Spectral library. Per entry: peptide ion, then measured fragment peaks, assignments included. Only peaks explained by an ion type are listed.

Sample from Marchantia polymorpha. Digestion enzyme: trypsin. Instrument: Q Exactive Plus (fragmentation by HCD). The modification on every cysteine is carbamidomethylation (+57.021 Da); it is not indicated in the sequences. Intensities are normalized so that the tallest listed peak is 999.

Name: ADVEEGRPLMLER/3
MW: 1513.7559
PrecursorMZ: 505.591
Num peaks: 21
102.06 91 imm(E)
104.05 94 imm(M)
112.09 56 imm(R-17)
158.09 45 y1-17
159.08 210 a2
175.12 356 y1
187.07 231 b2
201.12 135 internal VE-28
229.12 78 internal VE
286.14 48 b3
304.16 35 y2
400.22 38 y3-17
486.27 357 y8(2+)
541.79 43 y9-18(2+)
542.29 54 y9-18(2+) 13C
548.29 44 y4
550.80 560 y9(2+)
615.32 999 y10(2+)
664.85 581 y11(2+)
722.36 265 y12(2+)
758.42 155 y6
Probability correct: 0.99

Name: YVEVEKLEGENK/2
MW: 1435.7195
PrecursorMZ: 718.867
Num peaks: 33
102.06 37 imm(E)
129.10 224 y1-18
130.09 45 y1-17
136.08 504 imm(Y)
147.11 148 y1
201.12 69 internal VE-28
229.12 79 internal VE
235.14 999 a2
240.13 56 internal EK-18
244.09 36 internal EN
244.13 38 y2-17
258.14 34 internal EK
261.16 193 y2
263.14 508 b2
392.18 351 b3
447.22 172 y4
463.25 40 a4
491.25 75 b4
523.28 65 y9(2+)
576.26 105 y5
578.79 187 y10-18(2+)
587.80 375 y10(2+)
637.33 188 y11(2+)
689.34 166 y6
709.86 58 parent-18(2+)
710.35 92 parent-17(2+)
817.44 208 y7
861.46 55 b7
928.47 29 y8-18
946.48 294 y8
1045.55 263 y9
1174.59 490 y10
1176.57 40 b10
Probability correct: 0.99

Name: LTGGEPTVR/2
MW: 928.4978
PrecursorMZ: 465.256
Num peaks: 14
102.06 48 imm(E)
175.12 204 y1
187.14 431 a2
197.13 54 b2-18
215.14 248 b2
228.13 76 y4-17(2+)
236.65 49 y4(2+)
345.14 45 internal TGGE
455.26 47 y4-17
472.29 477 y4
658.35 121 y6
715.37 999 y7
798.41 38 y8-18
816.42 373 y8
Probability correct: 0.99

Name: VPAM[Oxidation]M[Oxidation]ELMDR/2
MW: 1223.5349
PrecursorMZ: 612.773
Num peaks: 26
102.06 24 imm(E)
141.10 65 internal PA-28
169.10 76 internal PA
169.13 141 a2
175.12 221 y1
197.13 114 b2
268.16 32 b3
316.13 46 internal PAM[Oxidation]
415.20 32 b4
421.18 59 y3
479.20 64 y7(2+)
482.71 32 y8-64(2+)
514.71 36 y8(2+)
531.24 726 y9-64(2+)
534.27 64 y4
554.23 65 y9-18(2+)
563.24 999 y9(2+)
580.77 382 parent-64(2+)
663.31 46 y5
746.35 68 y6-64
810.34 83 y6
893.38 93 y7-64
957.38 55 y7
964.42 172 y8-64
1028.42 114 y8
1061.47 45 y9-64
Probability correct: 0.99